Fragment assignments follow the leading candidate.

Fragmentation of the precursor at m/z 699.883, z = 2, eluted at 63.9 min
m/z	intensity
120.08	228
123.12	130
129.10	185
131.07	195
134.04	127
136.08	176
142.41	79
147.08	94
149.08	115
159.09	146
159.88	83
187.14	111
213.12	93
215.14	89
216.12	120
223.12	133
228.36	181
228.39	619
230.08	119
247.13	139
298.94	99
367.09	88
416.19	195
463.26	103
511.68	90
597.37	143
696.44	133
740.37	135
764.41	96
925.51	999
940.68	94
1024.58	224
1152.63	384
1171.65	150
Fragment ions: {"y1+": 134.04, "int(GGD)": 230.08, "y2+": 247.13, "b9++": 463.26, "b5+": 597.37, "b6+": 696.44, "b9+": 925.51, "b10+": 1024.58, "b11+": 1152.63}
Peptide call: VRLVEVGGDVQLD (prob. 99%)
Mods: none; Elemental formula: C60H103N17O21; Monoisotopic mass: 1397.7514 Da; Explained intensity: 39%; Bonds covered: 6 of 12; Source protein: Galectin-7 (LGALS7, P47929); Residues: 119-131; Organism: Homo sapiens; Neutral mass: 1397.751 Da; Order taken from the database: V1-E5, G7-D9

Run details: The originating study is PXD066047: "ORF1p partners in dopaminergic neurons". Organisms in this study: Homo sapiens and Mus musculus. The sample: material: differentiated dopaminergic neurons. The digestion used trypsin. For these measurements the instrument was Orbitrap Exploris 480 and fragmentation was done by HCD.